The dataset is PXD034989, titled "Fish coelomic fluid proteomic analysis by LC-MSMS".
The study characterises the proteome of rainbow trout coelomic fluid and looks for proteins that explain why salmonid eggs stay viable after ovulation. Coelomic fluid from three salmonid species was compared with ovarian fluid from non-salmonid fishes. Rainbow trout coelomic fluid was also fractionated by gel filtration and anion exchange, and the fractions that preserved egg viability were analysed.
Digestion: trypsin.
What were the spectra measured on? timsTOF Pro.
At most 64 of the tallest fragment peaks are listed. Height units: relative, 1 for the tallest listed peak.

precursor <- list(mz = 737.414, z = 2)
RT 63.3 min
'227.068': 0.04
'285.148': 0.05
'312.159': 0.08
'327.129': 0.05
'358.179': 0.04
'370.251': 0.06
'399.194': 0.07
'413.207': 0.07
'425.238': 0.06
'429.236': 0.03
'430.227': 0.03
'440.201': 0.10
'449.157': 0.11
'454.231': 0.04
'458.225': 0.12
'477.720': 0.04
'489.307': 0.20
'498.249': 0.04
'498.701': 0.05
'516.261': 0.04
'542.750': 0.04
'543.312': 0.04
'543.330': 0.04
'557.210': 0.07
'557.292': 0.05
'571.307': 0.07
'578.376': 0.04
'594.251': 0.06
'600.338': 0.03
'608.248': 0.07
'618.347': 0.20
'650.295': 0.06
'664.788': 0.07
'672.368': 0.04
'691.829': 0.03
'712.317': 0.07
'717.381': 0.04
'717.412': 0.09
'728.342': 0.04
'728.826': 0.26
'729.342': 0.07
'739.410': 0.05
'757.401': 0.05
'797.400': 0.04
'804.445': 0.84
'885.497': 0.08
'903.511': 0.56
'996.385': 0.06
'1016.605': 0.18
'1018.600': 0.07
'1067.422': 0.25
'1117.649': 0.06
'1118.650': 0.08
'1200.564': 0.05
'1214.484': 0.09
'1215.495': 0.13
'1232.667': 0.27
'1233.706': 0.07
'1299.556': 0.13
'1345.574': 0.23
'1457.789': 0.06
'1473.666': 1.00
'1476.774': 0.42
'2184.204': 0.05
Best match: LQDTLVSVETQLK
ID confidence: very high
Elemental formula: C64H112N16O23
Theoretical neutral mass: 1472.8086 Da
Share of listed intensity explained: 40%
Cleavages seen: 8 of 12
Measured neutral mass: 1472.813 Da
Order not fixed by the main ion series: L1-Q2, T10-K13
Labelled peaks: 429.236 internal DTLV, 430.227 a4, 458.225 b4, 489.307 y4, 543.312 a5, 571.307 b5, 600.338 y5-18, 618.347 y5, 672.368 y12-17^2+, 717.412 y6, 739.410 b7-18, 757.401 b7, 804.445 y7, 885.497 y8-18, 903.511 y8, 1016.605 y9, 1117.649 y10, 1118.650 y10 iso1, 1232.667 y11